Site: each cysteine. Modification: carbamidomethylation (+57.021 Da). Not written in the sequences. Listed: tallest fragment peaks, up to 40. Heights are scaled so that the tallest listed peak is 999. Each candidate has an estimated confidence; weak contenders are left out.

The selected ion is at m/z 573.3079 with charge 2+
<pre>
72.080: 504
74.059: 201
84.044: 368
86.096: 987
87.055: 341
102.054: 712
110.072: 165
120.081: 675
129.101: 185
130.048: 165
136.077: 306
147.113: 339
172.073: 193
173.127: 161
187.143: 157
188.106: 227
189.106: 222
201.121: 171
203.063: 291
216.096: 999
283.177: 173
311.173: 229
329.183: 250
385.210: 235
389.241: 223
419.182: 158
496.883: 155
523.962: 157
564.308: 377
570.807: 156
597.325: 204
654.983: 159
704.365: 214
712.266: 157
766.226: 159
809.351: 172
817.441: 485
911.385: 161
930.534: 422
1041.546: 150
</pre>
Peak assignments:
ion	m/z
y1+ +K	147.11
y3+ +LE	389.24
y5+ +EW	704.37
y6+ +I	817.44
y7+ +L	930.53
b2+ +NT	216.10
b3+ +L	329.18
b3-H2O+	311.17
a1+	87.06
a2+	188.11
parent-H2O++	564.31
imm T	74.06
imm E-H2O	84.04
imm L/I	86.10
imm E	102.05
Ranking:
* NTLIEWLEK - 0.90
Formula: C53H84N12O16
Matched intensity: 54%
Residues the ladder does not order: N1-T2, E5-W6, L7-E8

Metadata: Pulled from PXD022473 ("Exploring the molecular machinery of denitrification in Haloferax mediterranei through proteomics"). The specimen is from Haloferax mediterranei ATCC 33500. Experimental condition: strain: R-4 (ATCC 33500); material: membrane fraction (detergent micelles); genotype: wild type; treatment: anaerobic with 50 mM nitrate (denitrifying); time: 6 days anaerobic incubation; medium: 20% salt water with 0.5% yeast extract; extract: Triton X-100 solubilised membrane proteins; method: reversed-phase peptide LC, positive ESI QTOF, Auto MS/MS. Protease used: trypsin. How were the ions fragmented? By CID.